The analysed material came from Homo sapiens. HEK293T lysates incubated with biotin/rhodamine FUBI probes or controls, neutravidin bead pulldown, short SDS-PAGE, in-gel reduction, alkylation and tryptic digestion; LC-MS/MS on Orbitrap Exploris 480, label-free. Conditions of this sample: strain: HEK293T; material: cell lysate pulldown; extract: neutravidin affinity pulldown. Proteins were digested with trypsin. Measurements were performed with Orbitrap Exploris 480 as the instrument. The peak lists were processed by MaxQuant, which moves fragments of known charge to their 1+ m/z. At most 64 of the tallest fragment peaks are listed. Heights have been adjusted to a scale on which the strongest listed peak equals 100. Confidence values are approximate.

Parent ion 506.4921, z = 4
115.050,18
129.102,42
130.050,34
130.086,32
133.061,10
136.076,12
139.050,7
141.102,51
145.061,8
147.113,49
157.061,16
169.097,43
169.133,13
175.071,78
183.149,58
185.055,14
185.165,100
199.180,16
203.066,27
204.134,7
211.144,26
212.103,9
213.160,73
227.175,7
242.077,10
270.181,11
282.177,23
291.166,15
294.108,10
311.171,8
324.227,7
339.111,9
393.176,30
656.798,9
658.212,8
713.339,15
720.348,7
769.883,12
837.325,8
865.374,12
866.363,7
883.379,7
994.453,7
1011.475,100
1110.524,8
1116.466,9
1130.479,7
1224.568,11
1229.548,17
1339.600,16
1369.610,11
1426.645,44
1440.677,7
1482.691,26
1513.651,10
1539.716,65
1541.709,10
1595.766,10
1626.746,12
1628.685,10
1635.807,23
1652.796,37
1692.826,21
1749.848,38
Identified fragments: no ion series assigned
Top hit: not identified